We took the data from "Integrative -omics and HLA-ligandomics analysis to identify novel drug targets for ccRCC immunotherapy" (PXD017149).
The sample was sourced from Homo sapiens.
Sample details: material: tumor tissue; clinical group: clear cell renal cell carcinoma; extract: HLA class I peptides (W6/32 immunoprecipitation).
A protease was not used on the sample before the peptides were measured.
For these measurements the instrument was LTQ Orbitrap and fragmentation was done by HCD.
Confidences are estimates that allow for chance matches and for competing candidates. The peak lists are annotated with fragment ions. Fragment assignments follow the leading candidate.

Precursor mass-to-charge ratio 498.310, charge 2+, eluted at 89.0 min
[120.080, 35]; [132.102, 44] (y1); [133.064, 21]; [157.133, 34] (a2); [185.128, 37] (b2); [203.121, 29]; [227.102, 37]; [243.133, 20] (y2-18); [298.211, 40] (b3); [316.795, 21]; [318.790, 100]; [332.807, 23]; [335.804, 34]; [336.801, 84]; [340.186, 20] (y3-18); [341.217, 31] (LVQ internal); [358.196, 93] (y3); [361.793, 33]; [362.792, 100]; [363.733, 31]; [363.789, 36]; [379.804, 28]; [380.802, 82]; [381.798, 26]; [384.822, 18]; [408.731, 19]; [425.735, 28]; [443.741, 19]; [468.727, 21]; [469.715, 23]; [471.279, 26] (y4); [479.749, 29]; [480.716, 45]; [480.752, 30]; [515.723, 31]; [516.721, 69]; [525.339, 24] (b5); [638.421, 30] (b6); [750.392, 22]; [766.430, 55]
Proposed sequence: ALLVQLPEL
Confidence: 99%
PTMs: none | Molecular formula: C47H82N10O13 | Monoisotopic mass: 994.6063 Da | Matched intensity: 26% | Cleavages seen: 5 of 8 | Order taken from the database: A1-L2, V4-Q5, P7-E8